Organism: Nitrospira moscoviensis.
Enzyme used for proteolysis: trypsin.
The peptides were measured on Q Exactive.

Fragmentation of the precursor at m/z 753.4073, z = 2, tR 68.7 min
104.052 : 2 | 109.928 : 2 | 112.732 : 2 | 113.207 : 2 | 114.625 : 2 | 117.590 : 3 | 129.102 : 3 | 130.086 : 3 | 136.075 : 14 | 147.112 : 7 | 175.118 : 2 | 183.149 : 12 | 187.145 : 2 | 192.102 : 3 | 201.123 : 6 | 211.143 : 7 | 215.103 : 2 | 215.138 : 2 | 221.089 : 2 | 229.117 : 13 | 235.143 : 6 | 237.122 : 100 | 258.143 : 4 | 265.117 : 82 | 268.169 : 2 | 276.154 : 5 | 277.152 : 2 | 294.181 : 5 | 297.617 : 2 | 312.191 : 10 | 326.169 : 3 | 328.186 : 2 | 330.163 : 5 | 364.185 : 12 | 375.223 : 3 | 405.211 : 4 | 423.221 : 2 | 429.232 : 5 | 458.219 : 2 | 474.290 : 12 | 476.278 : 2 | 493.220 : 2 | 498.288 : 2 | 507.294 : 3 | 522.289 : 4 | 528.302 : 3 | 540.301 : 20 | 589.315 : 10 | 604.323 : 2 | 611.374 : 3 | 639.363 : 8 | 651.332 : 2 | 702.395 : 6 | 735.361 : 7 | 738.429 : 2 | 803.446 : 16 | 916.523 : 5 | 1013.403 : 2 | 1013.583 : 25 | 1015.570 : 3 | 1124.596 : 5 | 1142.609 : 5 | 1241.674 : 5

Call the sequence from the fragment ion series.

The 2+ precursor ion, m/z 753.4073, has neutral mass 1504.800 Da.

The y series goes from the C-terminus, and its starting value is water plus a proton (19.018):
y1 147.112: +128.094 = K
y2 276.154: +129.042 = E
y3 375.223: +99.069 = V
y4 474.290: +99.067 = V
y5 589.315: +115.025 = D
y6 702.395: +113.080 = L/I
y7 803.446: +101.051 = T
y8 916.523: +113.077 = L/I
y9 1013.583: +97.060 = P
y10 1142.609: +129.026 = E
What is left from the last y ion to MH+: 363.20 = an open gap

Stepping through the b ions from the N-terminus, beginning from a proton (1.007):
b2 265.117: +264.110 = a gap consistent with T + Y
b3 364.185: +99.068 = V
b4 493.220: +129.035 = E

Putting the steps together: (264.110 Da)VEPLTLDVVEK. This is not a full sequence. I and L are not distinguished.

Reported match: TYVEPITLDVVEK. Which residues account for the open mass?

264.110 = TY (calculated 264.111)
Whole peptide: calculated 1504.802 Da, measured 1504.800.

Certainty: 0.99
Ions assigned: 237.122 a2, 265.117 b2, 1013.583 y9, 540.301 int PITLD, 803.446 y7, 136.075 imm Y, 229.117 int VE, 364.185 b3, 183.149 int PI-CO, 474.290 y4, 312.191 int PIT, 589.315 y5, 639.363 int PITLDV, 211.143 int PI, 147.112 y1, 702.395 y6, 201.123 int VE-CO, 330.163 int TLD, 276.154 y2, 916.523 y8, 1142.609 y10, 429.232 int TLDV, 294.181 int PIT-H2O, 258.143 y2-H2O, 507.294 y9^2, 375.223 y3, 129.102 y1-H2O, 326.169 int VEP, 130.086 y1-NH3, 493.220 b4, 215.103 int DV, 215.138 int IT, 328.186 int LDV, 498.288 y9-H2O^2, 187.145 int IT-CO